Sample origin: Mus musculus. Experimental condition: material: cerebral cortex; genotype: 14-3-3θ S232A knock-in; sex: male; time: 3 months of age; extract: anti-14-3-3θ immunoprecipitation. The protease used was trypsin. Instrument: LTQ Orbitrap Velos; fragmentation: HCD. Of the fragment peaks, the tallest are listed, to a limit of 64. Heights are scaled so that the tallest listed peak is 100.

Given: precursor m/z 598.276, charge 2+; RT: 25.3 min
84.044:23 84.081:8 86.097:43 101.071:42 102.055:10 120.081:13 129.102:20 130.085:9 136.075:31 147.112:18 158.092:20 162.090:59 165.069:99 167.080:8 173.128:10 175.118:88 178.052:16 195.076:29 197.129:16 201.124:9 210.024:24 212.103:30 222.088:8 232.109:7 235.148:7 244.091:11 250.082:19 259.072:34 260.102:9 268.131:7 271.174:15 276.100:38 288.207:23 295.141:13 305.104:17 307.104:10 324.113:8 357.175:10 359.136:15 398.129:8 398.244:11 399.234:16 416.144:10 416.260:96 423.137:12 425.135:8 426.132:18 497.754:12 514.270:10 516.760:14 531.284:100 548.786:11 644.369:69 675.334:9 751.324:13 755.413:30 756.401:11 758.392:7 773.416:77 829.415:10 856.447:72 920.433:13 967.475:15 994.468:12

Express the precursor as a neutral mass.
The neutral mass is 1194.537 Da, from (m/z − 1.00728) × 2.

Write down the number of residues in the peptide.
A total of 9 residues.

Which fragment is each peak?
175.118 [y1], 288.207 [y2], 416.260 [y3], 531.284 [y4], 644.369 [y5], 773.416 [y6], 920.433 [y7], 276.100 [b2], 423.137 [b3], 158.092 [y1-NH3], 271.174 [y2-NH3], 399.234 [y3-NH3], 514.270 [y4-NH3], 755.413 [y6-H2O], 756.401 [y6-NH3], 856.447 [y7-CH4SO], 212.103 [b2-CH4SO], 259.072 [b2-NH3], 359.136 [b3-CH4SO], 244.091 [DQ internal], 357.175 [IDQ internal], 84.044 [Imm-E-H2O], 86.097 [Imm-L/I], 101.071 [Imm-Q], 102.055 [Imm-E]

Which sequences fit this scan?
1) M(+15.99)QM(+15.99)EIDQLR	99%